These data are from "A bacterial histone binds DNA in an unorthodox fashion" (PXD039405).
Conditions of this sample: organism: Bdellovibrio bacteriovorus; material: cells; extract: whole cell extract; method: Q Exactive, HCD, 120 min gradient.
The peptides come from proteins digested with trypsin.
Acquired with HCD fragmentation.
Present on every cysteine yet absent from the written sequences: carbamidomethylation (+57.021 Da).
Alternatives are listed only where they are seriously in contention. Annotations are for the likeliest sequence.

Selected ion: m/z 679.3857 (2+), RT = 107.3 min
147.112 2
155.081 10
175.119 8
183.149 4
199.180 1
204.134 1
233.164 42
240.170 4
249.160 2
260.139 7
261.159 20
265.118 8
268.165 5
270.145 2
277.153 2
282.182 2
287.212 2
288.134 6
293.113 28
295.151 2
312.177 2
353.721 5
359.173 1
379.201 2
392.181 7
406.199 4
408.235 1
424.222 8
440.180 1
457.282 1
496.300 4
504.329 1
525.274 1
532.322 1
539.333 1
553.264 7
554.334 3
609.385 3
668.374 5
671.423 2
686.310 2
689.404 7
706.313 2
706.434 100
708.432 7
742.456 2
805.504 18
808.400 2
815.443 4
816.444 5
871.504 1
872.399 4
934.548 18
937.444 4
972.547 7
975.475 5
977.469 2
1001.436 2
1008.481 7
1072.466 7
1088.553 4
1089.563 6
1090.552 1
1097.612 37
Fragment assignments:
- y1+, 175.119
- y2+, 312.177
- y4+, 496.300
- y5+, 609.385
- y6+, 706.434
- y6++, 353.721
- y7+, 805.504
- y8+, 934.548
- y9+, 1097.612
- b2+, 261.159
- b3+, 424.222
- b4+, 553.264
- y2-NH3+, 295.151
- y3-NH3+, 408.235
- y6-NH3+, 689.404
- a2+, 233.164
- a4+, 525.274
- internal-IY-CO, 249.160
- internal-YE-CO, 265.118
- internal-IY, 277.153
- internal-PLA, 282.182
- internal-YE, 293.113
- internal-YEV, 392.181
- internal-IYE, 406.199
- internal-PLALH, 532.322
Likeliest peptide: FIYEVPLALHR
Posterior probability: 99%
Other contenders: none close
PTMs: none | Error: +1.1 ppm | Backbone bonds with an ion: 8 of 10 | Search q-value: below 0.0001 | Protein match: CTP synthase (pyrG, Q6MPP0) | Taxon: Bdellovibrio bacteriovorus | Precursor neutral mass: 1356.757 Da | Stretches of unproven order: F1-I2, A8-L9
Looks chimeric with: SSLVTEAVGAGLVR/2 at m/z 679.89, with y7+ 671.423, y8+ 742.456, y9+ 871.504, y10+ 972.547